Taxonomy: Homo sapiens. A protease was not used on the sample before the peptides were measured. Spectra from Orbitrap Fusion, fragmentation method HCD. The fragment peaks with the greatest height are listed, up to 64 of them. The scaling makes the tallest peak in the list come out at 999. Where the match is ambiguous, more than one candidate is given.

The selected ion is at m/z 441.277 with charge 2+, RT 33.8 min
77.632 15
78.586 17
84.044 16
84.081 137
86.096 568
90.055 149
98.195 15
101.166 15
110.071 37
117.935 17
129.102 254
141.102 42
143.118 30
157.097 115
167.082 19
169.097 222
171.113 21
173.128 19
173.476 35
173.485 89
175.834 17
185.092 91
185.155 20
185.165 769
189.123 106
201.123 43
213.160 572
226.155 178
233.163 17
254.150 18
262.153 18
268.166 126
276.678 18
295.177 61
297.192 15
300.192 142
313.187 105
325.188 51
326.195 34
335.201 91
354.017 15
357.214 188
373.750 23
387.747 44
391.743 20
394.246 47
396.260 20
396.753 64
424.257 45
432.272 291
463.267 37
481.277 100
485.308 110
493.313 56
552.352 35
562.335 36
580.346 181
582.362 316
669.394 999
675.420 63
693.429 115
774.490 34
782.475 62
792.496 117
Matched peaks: 90.055 y1 +A, 189.123 y2 +V, 357.214 y4 +PA, 485.308 y5 +K, 582.362 y6 +P, 669.394 y7 +S, 335.201 y7++, 782.475 y8 +L, 391.743 y8++, 213.160 b2 +VL, 300.192 b3 +S, 693.429 b7, 792.496 b8 +V, 396.753 b8++, 171.113 y2-H2O, 326.195 y7-H2O++, 675.420 b7-H2O, 774.490 b8-H2O, 387.747 b8-H2O++, 185.165 a2, 432.272 p-H2O++, 141.102 internal PA-CO, 157.097 internal SP-CO, 167.082 internal SP-H2O, 169.097 internal PA, 173.128 internal LS-CO, 185.092 internal SP, 201.123 internal LS, 226.155 internal PK, 268.166 internal PAV, 295.177 internal SPK-H2O, 297.192 internal KPA, 313.187 internal SPK, 394.246 internal PKPA, 396.260 internal KPAV, 493.313 internal PKPAV, 84.081 Imm-K-NH3, 86.096 Imm-L/I
Peptide call: VLSPKPAVA
Match probability: 0.99
Modified residues: none
Calculated mass: 880.5382 Da
Share of listed intensity explained: 84%
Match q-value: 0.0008
Protein: Zinc finger CCCH domain-containing protein 14 (ZC3H14, Q6PJT7)
Protein positions: 663-671
Protein's organism: Homo sapiens
Stretches of unproven order: P6-A7